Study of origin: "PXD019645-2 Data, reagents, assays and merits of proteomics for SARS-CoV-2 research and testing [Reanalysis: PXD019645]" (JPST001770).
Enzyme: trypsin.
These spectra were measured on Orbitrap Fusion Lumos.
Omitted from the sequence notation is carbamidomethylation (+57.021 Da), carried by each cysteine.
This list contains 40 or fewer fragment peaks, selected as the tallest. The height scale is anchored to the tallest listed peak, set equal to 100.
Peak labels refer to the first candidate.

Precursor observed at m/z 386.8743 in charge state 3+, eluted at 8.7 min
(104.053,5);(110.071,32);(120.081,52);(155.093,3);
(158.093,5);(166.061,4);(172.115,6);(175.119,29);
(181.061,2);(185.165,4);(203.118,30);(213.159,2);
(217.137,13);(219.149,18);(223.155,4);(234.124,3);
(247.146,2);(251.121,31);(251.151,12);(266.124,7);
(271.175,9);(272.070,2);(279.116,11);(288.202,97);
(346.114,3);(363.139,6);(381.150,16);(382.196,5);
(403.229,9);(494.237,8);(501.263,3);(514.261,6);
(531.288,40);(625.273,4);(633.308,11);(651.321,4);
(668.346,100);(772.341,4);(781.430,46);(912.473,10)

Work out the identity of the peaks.
175.119 y1 +R; 288.202 y2 +L; 403.229 y3 +D; 531.288 y4 +Q; 668.346 y5 +H; 781.430 y6 +L; 912.473 y7 +M; 247.146 b2 +VF; 158.093 y1-NH3; 271.175 y2-NH3; 514.261 y4-NH3; 651.321 y5-NH3; 219.149 a2; 223.155 int LH-CO; 251.121 int FM-CO; 251.151 int LH; 266.124 int HQ; 279.116 int FM; 381.150 int HQD; 494.237 int LHQD; 104.053 Imm-M; 110.071 Imm-H; 120.081 Imm-F

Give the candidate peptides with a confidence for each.
1. VFMLHQDLR, very high

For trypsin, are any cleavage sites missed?
The peptide contains none.

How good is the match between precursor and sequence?
Calculation gives m/z 386.8745, hence an error of -0.4 ppm.

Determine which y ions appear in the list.
y1, y2, y3, y4, y5, y6 and y7.

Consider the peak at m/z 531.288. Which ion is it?
At m/z 531.288 the ion is y4, which denotes the last 4 residues (QDLR), charge 1+.